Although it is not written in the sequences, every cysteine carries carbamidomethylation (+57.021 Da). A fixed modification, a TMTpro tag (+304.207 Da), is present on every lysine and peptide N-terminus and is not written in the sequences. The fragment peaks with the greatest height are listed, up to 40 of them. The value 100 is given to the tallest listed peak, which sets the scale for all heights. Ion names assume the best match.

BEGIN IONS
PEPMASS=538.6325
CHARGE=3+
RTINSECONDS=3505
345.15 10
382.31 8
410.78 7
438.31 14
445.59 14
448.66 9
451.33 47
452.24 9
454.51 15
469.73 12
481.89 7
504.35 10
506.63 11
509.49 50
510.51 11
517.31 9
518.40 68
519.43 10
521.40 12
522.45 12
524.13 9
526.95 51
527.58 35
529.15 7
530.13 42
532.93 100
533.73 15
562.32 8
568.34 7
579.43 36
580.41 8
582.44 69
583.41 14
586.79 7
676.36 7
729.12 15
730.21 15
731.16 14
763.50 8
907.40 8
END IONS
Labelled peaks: 451.33 y1 +K, 579.43 y2 +Q, 469.73 y6^2, 586.79 y8^2 +SF, 529.15 b2 +HS, 676.36 b3 +F, 763.50 b4 +S, 382.31 b4^2, 410.78 b5^2 +G, 907.40 b6 +S, 454.51 b6^2, 518.40 b7^2 +Q, 582.44 b8^2 +Q, 562.32 y2-NH3, 509.49 b7-H2O^2, 532.93 prec-H2O^3, 452.24 y1 M+1, 580.41 y2 M+1
First choice: HSFSGSQQK (very high)
Mods: only the fixed ones
Monoisotopic mass: 1612.8818 Da
Precursor error: -3.8 ppm
Matched intensity: 58%
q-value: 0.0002
Source protein: Zinc finger ZZ-type and EF-hand domain-containing protein 1 (ZZEF1, O43149)
Species: Homo sapiens
Precursor neutral mass: 1612.876 Da
Stretches of unproven order: none

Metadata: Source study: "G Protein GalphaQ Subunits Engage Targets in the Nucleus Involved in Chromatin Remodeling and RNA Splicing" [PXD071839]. Species sampled: Homo sapiens. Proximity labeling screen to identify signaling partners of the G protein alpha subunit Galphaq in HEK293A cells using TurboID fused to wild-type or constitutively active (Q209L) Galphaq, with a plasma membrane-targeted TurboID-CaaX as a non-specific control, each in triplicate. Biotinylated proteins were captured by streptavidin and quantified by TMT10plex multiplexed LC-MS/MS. Sample details: strain: HEK293A; material: cells; extract: streptavidin pulldown of biotinylated proteins; multiplexed conditions: Galphaq(Q209L)-TurboID, Galphaq(wild type)-TurboID, TurboID-CaaX control. enzyme=trypsin. The spectra come from Orbitrap Fusion, and fragmentation was by CID. Fragment tolerance: 0.5 m/z.